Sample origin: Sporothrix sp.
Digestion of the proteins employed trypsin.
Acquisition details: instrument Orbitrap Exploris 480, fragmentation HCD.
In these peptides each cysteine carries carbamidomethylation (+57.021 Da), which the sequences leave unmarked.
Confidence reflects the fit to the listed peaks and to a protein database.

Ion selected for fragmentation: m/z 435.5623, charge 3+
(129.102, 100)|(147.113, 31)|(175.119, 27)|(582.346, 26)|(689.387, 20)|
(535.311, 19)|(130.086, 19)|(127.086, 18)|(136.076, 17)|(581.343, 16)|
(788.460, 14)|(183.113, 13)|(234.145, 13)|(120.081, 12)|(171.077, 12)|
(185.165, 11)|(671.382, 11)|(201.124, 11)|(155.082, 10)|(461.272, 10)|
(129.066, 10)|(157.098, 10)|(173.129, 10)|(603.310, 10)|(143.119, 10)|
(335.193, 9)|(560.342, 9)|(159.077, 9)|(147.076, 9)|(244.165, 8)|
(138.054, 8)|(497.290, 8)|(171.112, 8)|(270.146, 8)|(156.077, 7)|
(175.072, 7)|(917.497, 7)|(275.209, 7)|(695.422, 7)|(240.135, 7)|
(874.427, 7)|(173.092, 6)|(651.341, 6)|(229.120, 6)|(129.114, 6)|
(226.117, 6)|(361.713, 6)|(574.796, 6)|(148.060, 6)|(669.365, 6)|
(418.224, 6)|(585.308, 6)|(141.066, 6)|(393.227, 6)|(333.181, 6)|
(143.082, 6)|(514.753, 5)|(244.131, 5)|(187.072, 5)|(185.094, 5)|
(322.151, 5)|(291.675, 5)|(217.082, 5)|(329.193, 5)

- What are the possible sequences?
  1. VGGSSEVEVGEKK, 0.99

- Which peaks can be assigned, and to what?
  129.102 = a2, 130.086 = y1-NH3, 147.113 = y1, 157.098 = b2, 275.209 = y2, 461.272 = y4, 560.342 = y5, 574.796 = y11^2+, 603.310 = y12^2+, 671.382 = y6-H2O, 689.387 = y6, 788.460 = y7, 917.497 = y8

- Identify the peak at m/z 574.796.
  Assignment for m/z 574.796: y11^2+, i.e. the last 11 residues (GSSEVEVGEKK), charge 2+.

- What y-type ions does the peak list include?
  y1, y2, y4, y5, y6, y7, y8, y11 and y12.

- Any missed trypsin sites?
  No cut occurred after K12, so the count is 1.

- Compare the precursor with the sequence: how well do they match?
  With a calculated m/z of 435.5613, the error comes to +2.4 ppm.